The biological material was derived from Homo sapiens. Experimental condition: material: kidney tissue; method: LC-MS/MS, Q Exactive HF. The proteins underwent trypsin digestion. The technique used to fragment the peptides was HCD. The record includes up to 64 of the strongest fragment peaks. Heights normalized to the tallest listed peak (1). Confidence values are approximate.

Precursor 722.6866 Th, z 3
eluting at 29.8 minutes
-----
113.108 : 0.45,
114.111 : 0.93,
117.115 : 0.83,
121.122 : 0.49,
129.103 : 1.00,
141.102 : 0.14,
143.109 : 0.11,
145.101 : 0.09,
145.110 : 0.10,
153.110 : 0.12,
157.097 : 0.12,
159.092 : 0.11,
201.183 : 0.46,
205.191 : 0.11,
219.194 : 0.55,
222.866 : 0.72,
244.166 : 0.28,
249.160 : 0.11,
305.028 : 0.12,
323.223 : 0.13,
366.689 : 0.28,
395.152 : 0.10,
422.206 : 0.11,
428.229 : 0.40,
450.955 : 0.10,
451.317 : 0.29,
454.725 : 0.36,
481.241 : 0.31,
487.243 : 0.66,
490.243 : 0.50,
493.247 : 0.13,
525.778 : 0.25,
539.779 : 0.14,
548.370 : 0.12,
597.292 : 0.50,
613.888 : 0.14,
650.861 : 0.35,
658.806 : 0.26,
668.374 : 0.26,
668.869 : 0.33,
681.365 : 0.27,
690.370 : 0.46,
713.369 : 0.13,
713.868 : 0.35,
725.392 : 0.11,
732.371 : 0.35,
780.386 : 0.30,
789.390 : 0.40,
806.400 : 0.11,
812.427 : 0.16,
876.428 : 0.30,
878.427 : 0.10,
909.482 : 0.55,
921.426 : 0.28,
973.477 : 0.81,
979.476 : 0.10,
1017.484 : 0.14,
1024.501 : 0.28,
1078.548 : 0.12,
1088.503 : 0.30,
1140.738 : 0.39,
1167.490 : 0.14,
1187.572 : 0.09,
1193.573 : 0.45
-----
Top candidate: GSKPC[+57.0215]HIQAVDPSGPAAAAGM[+15.9949]K 0.90
PTMs: carbamidomethylation on C5 and oxidation on M21
Theoretical neutral mass: 2165.0358 Da
Cleavages seen: 10 of 21
Protein match: DEP domain-containing mTOR-interacting protein (DEPTOR, Q8TB45)
Species: Homo sapiens
Stretches of unproven order: G1-I7, P15-A17, A19-K22
Ions assigned:
y1-H2O	129.103
y11	973.477
y11²⁺	487.243
y11-CH4SO	909.482
b11²⁺	597.292
b9²⁺	490.243
b11	1193.573
y9	789.390
b8²⁺	454.725
y8	732.371
b9-H2O²⁺	481.241
y12	1088.503
y10	876.428
b7	780.386
y12-CH4SO	1024.501
y8²⁺	366.689
y8-CH4SO	668.374
y10-CH4SO	812.427
b10²⁺	539.779
y5	493.247
b10	1078.548
y9-CH4SO	725.392
y4	422.206
internal PC[+57.0215]H	395.152
b9	979.476
y13	1187.572